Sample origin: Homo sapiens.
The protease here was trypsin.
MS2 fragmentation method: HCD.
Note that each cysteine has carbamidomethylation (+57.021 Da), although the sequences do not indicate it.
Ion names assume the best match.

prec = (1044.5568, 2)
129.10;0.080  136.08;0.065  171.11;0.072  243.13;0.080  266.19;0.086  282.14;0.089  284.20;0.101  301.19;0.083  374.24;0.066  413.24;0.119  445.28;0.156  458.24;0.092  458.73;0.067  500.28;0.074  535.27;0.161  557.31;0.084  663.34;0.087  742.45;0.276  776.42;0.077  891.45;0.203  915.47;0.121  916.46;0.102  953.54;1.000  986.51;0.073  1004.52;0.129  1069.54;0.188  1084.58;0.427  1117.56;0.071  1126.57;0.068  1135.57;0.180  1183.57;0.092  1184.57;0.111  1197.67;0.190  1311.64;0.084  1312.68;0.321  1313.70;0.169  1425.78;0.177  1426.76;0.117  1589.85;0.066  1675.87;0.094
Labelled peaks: {"y1-H2O": 129.10, "immonium Y": 136.08, "b1": 171.11, "int LE": 243.13, "b2-H2O": 266.19, "b2": 284.20, "y3": 374.24, "b3": 413.24, "y4": 445.28, "b4": 500.28, "b5": 663.34, "y7": 742.45, "b6": 776.42, "b7": 891.45, "y9": 953.54, "b8-H2O": 986.51, "b8": 1004.52, "y10": 1084.58, "b9-H2O": 1117.56, "b9": 1135.57, "y11": 1197.67, "y12": 1312.68, "y13": 1425.78, "y15": 1675.87}
Proposed peptides:
1. [+42.0106]-KLESYLDLMPNPSLAQVK, probability 99%
Modifications: acetylation on the N-terminus
Monoisotopic mass: 2087.0973 Da
Error: +0.8 ppm
Explained intensity: 71%
Protein match: HAUS augmin-like complex subunit 1 (HAUS1, Q96CS2)
Protein's organism: Homo sapiens
Measured neutral mass: 2087.099 Da